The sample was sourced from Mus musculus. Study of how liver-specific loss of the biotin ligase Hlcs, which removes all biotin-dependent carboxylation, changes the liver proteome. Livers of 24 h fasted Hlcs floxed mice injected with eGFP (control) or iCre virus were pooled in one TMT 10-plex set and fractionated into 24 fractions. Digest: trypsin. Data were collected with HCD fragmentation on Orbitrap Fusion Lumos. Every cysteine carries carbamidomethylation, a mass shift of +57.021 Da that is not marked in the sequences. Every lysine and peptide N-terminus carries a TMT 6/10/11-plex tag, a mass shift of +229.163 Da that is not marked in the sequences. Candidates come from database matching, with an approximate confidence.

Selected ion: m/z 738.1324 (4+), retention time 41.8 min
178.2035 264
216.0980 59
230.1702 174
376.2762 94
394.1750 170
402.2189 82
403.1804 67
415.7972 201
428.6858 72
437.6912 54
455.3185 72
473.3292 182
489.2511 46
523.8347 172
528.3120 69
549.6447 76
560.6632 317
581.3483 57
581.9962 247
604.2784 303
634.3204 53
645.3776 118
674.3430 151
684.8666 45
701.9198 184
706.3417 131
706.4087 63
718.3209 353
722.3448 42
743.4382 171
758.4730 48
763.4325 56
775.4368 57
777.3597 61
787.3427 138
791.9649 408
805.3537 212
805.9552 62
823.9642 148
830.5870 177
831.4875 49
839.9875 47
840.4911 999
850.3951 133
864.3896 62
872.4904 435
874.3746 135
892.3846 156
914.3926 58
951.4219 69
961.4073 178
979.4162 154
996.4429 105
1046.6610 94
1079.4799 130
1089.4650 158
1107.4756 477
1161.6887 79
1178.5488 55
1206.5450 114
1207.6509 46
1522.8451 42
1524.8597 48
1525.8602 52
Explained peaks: y11-CH4SO^2+ (840.49), b9 (1107.48), y11^2+ (872.49), y10-CH4SO^2+ (791.96), b5 (718.32), b4 (604.28), y11^3+ (582.00), b6 (805.35), y3^2+ (415.80), y8^2+ (701.92), y2 (473.33), b8-H2O (961.41), y3 (830.59), cleaved tag (230.17), y5^2+ (523.83), y9-CH4SO^2+ (743.44), b9-H2O (1089.47), b7 (892.38), b8 (979.42), y10^2+ (823.96), b6-H2O (787.34), b7-H2O (874.37), a9 (1079.48), y7^2+ (645.38), b10 (1206.55), y5 (1046.66), y1 (376.28), b2 (402.22), y6 (1161.69), y10^3+ (549.64), y2-H2O (455.32), a8 (951.42), a7 (864.39), a6 (777.36), internal SQ (216.10), y6^2+ (581.35), y9^2+ (775.44), a10 (1178.55), b3 (489.25)
Best candidate: GDSDNSSSQVPPM(+15.99)LQDTDKPK
Probability: 99%
Mods: oxidation on M13; Elemental formula: C115[13C]12H208N29[15N]3O45S; Theoretical neutral mass: 2948.5006 Da; Precursor error: -0.0 ppm; Matched intensity: 76%; Cleavages seen: 18 of 20; From protein: Protein LYRIC (Mtdh, Q80WJ7); Observed mass: 2948.500 Da; Order not fixed by the main ion series: G1-D2, T17-D18